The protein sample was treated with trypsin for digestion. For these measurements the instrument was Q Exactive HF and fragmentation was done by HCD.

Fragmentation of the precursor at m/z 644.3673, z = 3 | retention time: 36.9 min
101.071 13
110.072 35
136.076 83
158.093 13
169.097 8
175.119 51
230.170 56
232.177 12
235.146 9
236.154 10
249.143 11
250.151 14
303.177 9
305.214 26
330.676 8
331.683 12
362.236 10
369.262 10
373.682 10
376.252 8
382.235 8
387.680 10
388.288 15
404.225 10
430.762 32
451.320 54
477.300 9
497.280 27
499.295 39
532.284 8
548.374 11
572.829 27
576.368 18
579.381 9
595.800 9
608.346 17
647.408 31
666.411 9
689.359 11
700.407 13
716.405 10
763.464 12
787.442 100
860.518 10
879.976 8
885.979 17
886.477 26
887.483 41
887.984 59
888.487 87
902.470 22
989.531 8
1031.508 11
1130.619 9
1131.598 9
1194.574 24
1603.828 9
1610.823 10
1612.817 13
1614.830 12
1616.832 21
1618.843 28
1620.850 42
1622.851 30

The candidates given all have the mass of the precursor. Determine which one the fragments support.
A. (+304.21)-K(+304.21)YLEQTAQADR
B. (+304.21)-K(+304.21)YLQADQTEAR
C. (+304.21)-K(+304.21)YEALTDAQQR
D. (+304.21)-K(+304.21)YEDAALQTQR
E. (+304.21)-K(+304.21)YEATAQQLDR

Choice D ((+304.21)-K(+304.21)YEDAALQTQR). In terms of matched b and y ions, the counts are 4 for A, 4 for B, 6 for C, 13 for D and 5 for E.

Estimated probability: 0.99
What each peak is: 175.119 = y1 | 303.177 = y2 | 404.225 = y3 | 532.284 = y4 | 716.405 = y6 | 787.442 = y7 | 902.470 = y8 | 1031.508 = y9 | 1194.574 = y10 | 369.262 = b1^2 | 572.829 = b4^2 | 608.346 = b5^2 | 700.407 = b7^2 | 158.093 = y1-NH3 | 101.071 = Q immonium | 136.076 = Y immonium | 305.214 = cleaved tag